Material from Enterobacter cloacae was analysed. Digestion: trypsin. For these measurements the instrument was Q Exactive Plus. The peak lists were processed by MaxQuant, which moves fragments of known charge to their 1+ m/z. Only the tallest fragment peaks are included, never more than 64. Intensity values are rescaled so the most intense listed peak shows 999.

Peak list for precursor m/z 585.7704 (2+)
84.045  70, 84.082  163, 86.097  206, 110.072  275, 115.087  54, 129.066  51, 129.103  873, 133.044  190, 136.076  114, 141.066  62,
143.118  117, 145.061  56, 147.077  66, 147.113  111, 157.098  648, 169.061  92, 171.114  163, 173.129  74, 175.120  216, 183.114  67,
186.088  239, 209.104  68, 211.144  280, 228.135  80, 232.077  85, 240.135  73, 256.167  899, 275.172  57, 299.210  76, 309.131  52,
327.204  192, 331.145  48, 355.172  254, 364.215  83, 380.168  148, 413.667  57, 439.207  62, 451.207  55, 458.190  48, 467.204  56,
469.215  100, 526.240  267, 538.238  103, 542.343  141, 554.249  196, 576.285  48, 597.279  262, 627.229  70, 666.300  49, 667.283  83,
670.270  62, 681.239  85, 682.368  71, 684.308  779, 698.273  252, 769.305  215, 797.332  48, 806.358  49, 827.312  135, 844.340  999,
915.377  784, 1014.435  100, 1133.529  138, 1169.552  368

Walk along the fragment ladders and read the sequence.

The precursor's neutral mass is 1169.526 Da, given m/z 585.7704 and charge 2+.

y-ion ladder, read starting at the C-terminus, from H2O plus a proton (19.018):
y1 147.077: +128.059 = Q
y3 355.172: +208.095 = a mass that would fit A + H
y4 469.215: +114.043 = N
y5 526.240: +57.025 = G
y6 597.279: +71.039 = A
y7 684.308: +87.029 = S
y8 844.340: +160.032 = C(+57.02)
y9 915.377: +71.037 = A
y10 1014.435: +99.058 = V
Gap from the last y ion to MH+: 156.10 = a mass that would fit R, or G + V

With a proton (1.007) as the starting point, the b ladder from the N-terminus reads:
b 157.098: +156.091 = a mass that would fit R, or G + V
b 256.167: +99.069 = V
b 327.204: +71.037 = A

Together the steps give <gap 156.091>VAC(cam)SAGN<gap 208.095>Q, with each open stretch written as its mass.

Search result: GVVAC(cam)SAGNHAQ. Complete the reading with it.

GV weighs 156.090, for the gap of 156.091.
HA weighs 208.096, for the gap of 208.095.
Its calculated mass is 1169.525 Da, and the precursor gives 1169.526.

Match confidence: 0.99
Ion assignments: 84.045 is immonium Q-NH3 | 110.072 is immonium H | 129.066 is y1-H2O | 129.103 is a2 | 133.044 is immonium C(cam) | 143.118 is internal-VA-CO | 147.077 is y1 | 157.098 is b2 | 171.114 is internal-VA | 209.104 is internal-HA | 232.077 is internal-AC(cam) | 256.167 is b3 | 299.210 is a4 | 309.131 is internal-GNH | 327.204 is b4 | 331.145 is internal-VAC(cam) | 355.172 is y3 | 380.168 is internal-AGNH | 413.667 is y8-H2O++ | 451.207 is y4-H2O | 458.190 is y9++ | 469.215 is y4 | 526.240 is y5 | 597.279 is y6 | 666.300 is y7-H2O | 667.283 is y7-NH3 | 684.308 is y7 | 827.312 is y8-NH3 | 844.340 is y8 | 915.377 is y9 | 1014.435 is y10